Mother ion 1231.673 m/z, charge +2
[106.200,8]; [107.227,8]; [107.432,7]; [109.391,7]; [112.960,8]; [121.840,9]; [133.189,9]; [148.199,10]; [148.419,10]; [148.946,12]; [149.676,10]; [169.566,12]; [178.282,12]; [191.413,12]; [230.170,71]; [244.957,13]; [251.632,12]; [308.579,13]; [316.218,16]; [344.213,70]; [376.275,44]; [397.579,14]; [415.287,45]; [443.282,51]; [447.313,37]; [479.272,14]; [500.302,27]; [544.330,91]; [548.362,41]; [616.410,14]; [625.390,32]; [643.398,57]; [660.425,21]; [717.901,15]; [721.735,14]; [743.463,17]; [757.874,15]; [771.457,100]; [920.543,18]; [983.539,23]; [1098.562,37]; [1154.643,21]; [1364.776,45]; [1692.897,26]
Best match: (+229.16)-NVTVQPDDPISFMQLTAK(+229.16) (secure)
Modifications: a TMT 6/10/11-plex tag on the N-terminus and a TMT 6/10/11-plex tag on K18
Share of listed intensity explained: 71%
Cleavages seen: 12 of 17
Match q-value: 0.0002
Protein match: Coatomer subunit beta (COPB1, A0A8C0T686)
Position in protein: 662-679
Neutral mass: 2461.331 Da
Fragment assignments: {"whole tag": 230.170, "a1+": 316.218, "b1+": 344.213, "y1+": 376.275, "a2+": 415.287, "b2+": 443.282, "y2+": 447.313, "b3+": 544.330, "y3+": 548.362, "b4-H2O+": 625.390, "b4+": 643.398, "a5+": 743.463, "b5+": 771.457, "y6+": 920.543, "b7+": 983.539, "b8+": 1098.562, "y8+": 1154.643, "y10+": 1364.776}

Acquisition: The sample was prepared from Canis lupus familiaris. Sample details: strain: MDCK-II. The digestion used trypsin. Acquired on Orbitrap Fusion Lumos.